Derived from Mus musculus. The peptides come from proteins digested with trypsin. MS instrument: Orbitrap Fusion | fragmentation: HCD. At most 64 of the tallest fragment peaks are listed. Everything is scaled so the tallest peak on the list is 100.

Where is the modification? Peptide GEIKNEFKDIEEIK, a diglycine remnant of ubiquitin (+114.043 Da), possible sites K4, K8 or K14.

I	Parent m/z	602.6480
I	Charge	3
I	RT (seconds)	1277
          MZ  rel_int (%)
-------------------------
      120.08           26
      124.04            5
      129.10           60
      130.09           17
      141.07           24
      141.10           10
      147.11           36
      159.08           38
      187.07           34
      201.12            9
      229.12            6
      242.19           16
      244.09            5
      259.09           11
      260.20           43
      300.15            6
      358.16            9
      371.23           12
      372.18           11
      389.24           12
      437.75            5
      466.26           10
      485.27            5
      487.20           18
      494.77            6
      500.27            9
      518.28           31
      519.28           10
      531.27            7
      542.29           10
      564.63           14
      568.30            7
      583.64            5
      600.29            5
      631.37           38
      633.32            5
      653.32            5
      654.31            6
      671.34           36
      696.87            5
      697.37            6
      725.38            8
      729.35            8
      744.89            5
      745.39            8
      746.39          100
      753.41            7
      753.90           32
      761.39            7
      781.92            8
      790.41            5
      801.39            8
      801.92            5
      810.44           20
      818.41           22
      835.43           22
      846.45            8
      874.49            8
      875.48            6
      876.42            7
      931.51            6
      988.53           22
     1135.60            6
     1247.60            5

b6 at 671.34, b7 at 818.41 and y7 at 988.53 can be matched with the modification on K8, but not with it on K4. K8 fits y2 at 260.20, y5 at 631.37 and y6 at 746.39; the alternative, K14, fails to. It sits on K8: GEIKNEFK[+114.0429]DIEEIK.

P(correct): 0.99
Peak assignments:
y1 147.11
y2 260.20
y3 389.24
y4 518.28
y5 631.37
y6 746.39
y7 988.53
y7++ 494.77
y8 1135.60
y8++ 568.30
y11++ 753.90
y12++ 810.44
y13+++ 583.64
b2 187.07
b3 300.15
b5 542.29
b6 671.34
b7 818.41
y1-H2O 129.10
y1-NH3 130.09
y2-H2O 242.19
y3-H2O 371.23
y4-H2O 500.27
y11-H2O++ 744.89
y11-NH3++ 745.39
y12-NH3++ 801.92
b6-H2O 653.32
b6-NH3 654.31
a2 159.08
a7 790.41
int. DI-CO 201.12
int. DI 229.12
int. NE 244.09
int. EE 259.09
int. DIE 358.16
int. IEE 372.18
int. EIKN 485.27
int. DIEE 487.20
Imm-F 120.08